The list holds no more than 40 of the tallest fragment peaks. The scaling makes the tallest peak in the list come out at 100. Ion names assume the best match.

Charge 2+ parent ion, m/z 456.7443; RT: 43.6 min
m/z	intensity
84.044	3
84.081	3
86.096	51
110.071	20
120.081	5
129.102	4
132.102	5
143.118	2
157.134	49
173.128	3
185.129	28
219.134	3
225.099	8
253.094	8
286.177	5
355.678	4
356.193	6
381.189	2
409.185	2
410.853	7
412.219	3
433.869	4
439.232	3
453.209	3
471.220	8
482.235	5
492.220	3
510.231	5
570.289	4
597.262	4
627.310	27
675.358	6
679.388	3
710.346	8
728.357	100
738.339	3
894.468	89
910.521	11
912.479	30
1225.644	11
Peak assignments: 86.096: L/I immonium, 110.071: H immonium, 132.102: y1, 157.134: a2, 185.129: b2, 219.134: y2, 225.099: int. HS, 253.094: int. DH, 286.177: b3, 355.678: y7-H2O++, 356.193: y3, 409.185: int. GVDH, 412.219: y8-H2O++, 453.209: y4-H2O, 471.220: y4, 570.289: y5, 627.310: y6, 710.346: y7-H2O, 728.357: y7, 912.479: parent
Hits:
* ALTGVDHSL (very strong, 99%)
Formula: C39H65N11O14; Mass error: +3.1 ppm; Bond coverage: 7 of 8; Source protein: Cyclin-T1 (CCNT1, O60563); Position in protein: 356-364; Organism: Homo sapiens; Observed mass: 911.474 Da; Stretches of unproven order: A1-L2

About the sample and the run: The sample is from Homo sapiens. Recorded for this sample: run type: fraction series; strain: SK-N-MC expressing HLA-A*02:01; material: cells; health: Ewing sarcoma; treatment: untreated; extract: HLA class I peptides (bb7.2 immunoprecipitation); fraction: 6. Digestion enzyme: none used. The instrument used was Orbitrap Fusion.